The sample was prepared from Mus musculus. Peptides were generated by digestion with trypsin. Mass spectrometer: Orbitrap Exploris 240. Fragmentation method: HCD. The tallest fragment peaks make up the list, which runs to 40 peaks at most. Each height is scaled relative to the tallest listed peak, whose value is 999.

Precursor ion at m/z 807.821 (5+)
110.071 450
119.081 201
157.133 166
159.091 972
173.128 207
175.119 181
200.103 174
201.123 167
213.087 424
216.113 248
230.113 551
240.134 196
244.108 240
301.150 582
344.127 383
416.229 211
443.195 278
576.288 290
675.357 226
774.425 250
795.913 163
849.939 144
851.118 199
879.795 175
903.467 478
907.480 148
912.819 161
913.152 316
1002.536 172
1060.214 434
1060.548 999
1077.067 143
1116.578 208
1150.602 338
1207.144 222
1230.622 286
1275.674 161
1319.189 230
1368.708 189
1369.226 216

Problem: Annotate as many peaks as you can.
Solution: 110.071 = imm(H); 159.091 = imm(W); 173.128 = a2+; 175.119 = y1+; 200.103 = QA internal; 201.123 = b2+; 213.087 = PD internal; 216.113 = GW-CO internal; 230.113 = TQ internal; 240.134 = b3-H2O+; 244.108 = GW internal; 301.150 = TQA internal; 344.127 = PDM internal; 443.195 = PDMV internal; 576.288 = y4+; 675.357 = y5+; 774.425 = y6+; 879.795 = y20+++; 903.467 = y7+; 912.819 = y21+++; 913.152 = y21+++ M+1; 1002.536 = y8+; 1060.214 = y25+++; 1060.548 = y25+++ M+1; 1077.067 = y16++; 1116.578 = y9+; 1150.602 = y17++; 1207.144 = y18++; 1230.622 = y10+; 1275.674 = y19++; 1319.189 = y20++

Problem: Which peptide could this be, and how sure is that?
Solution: ISGWTQALPDMVVSHLFGK(tmt)EEIHNNVEVVHTYR
Match confidence: firm
Alternatives: n/a

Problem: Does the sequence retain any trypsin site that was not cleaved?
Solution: Yes, 1: after K19.

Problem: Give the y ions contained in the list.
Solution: y1, y4, y5, y6, y7, y8, y9, y10, y16, y17, y18, y19, y20, y21 and y25.

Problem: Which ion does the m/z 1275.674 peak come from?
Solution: mz=1275.674; ion=y19++; description=the last 19 residues (HLFGKEEIHNNVEVVHTYR), charge 2+

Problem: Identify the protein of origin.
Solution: Protein NDRG1 (Ndrg1, Q62433), residues 180 to 212.